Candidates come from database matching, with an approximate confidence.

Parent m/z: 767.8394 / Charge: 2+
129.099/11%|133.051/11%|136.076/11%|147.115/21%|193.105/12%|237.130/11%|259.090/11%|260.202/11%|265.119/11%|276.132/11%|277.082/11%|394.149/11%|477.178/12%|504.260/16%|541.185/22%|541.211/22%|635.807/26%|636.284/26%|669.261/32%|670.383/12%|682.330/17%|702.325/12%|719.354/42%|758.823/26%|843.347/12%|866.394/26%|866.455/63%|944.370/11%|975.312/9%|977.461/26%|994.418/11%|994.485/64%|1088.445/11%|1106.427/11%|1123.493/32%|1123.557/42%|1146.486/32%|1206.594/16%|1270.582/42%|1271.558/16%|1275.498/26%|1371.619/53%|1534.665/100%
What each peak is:
147.115,y1 +K
260.202,y2 +L
504.260,y4 +DE
719.354,y6 +QS
866.455,y7 +F
994.485,y8 +Q
1123.557,y9 +E
1270.582,y10 +M(+15.99)
635.807,y10^2
1371.619,y11 +T
265.119,b2 +YT
541.185,b4 +M(+15.99)E
669.261,b5 +Q
944.370,b7 +FQ
1146.486,b9 +SD
1275.498,b10 +E
702.325,y6-NH3
977.461,y8-NH3
394.149,b3-H2O
237.130,a2
758.823,parent-H2O^2
136.076,imm Y
Leading candidate: YTM(+15.99)EQFQSDELK (confidence 0.99)
Formula: C66H99N15O25S | Precursor mass error: -1.0 ppm | Explained intensity: 61% | Bonds covered: 11 of 11 | Precursor neutral mass: 1533.664 Da | Order not shown by the fragments: none

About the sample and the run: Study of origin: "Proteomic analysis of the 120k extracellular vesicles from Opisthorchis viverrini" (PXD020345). Organism(s): Opisthorchis viverrini. The study characterises the proteome of purified 120k extracellular vesicles secreted by adult Opisthorchis viverrini liver flukes. The vesicles were split by sequential extraction into surface peptides released by trypsin shaving, intravesicular cargo proteins and membrane proteins. Cargo and membrane proteins were each run on a gel and cut into five slices. Sample details: material: 120k extracellular vesicles from adult worm excretory/secretory products; medium: RPMI 1640 with 1% glucose; extract: intravesicular cargo proteins (sonication release); fraction: gel slice 1. Enzymatic digestion was performed using trypsin. MS instrument: TripleTOF 6600.